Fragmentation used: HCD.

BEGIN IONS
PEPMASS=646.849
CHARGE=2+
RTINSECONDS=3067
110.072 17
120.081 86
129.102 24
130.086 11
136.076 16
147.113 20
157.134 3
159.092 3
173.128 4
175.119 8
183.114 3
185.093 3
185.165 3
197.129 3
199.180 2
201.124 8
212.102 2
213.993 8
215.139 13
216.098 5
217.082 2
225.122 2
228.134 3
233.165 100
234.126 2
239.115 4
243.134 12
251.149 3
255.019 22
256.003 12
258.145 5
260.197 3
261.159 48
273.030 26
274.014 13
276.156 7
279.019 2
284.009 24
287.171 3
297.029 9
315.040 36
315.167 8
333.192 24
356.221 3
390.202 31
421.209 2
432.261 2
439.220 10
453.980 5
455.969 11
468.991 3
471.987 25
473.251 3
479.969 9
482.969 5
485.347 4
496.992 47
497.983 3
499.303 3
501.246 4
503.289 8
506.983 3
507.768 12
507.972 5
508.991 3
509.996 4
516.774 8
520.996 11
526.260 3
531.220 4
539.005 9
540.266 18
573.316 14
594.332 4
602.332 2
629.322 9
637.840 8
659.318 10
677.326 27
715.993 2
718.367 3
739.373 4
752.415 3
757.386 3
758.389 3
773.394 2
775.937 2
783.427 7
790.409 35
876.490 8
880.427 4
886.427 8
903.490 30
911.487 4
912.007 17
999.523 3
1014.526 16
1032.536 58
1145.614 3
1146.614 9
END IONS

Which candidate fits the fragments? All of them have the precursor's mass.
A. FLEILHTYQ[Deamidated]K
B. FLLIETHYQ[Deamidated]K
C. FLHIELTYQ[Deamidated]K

A, namely FLEILHTYQ[Deamidated]K. Count the b and y ions that match: 14 for A, 9 for B and 9 for C.

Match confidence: high
Peak identities:
- immonium H, 110.07
- immonium F, 120.08
- y1-H2O, 129.10
- y1-NH3, 130.09
- immonium Y, 136.08
- y1, 147.11
- internal-LE-CO, 215.14
- internal-LE-H2O, 225.12
- a2, 233.17
- internal-HT, 239.12
- internal-LE, 243.13
- internal-LH, 251.15
- y2-H2O, 258.15
- b2, 261.16
- y2, 276.16
- internal-LEI, 356.22
- b3, 390.20
- y3-H2O, 421.21
- y3, 439.22
- b4, 503.29
- y8-H2O++, 507.77
- y8++, 516.77
- internal-HTYQ[Deamidated], 531.22
- y4, 540.27
- y9++, 573.32
- precursor-H2O++, 637.84
- y5-H2O, 659.32
- y5, 677.33
- y6, 790.41
- y7, 903.49
- b8-H2O, 999.52
- y8-H2O, 1014.53
- y8, 1032.54
- y9, 1145.61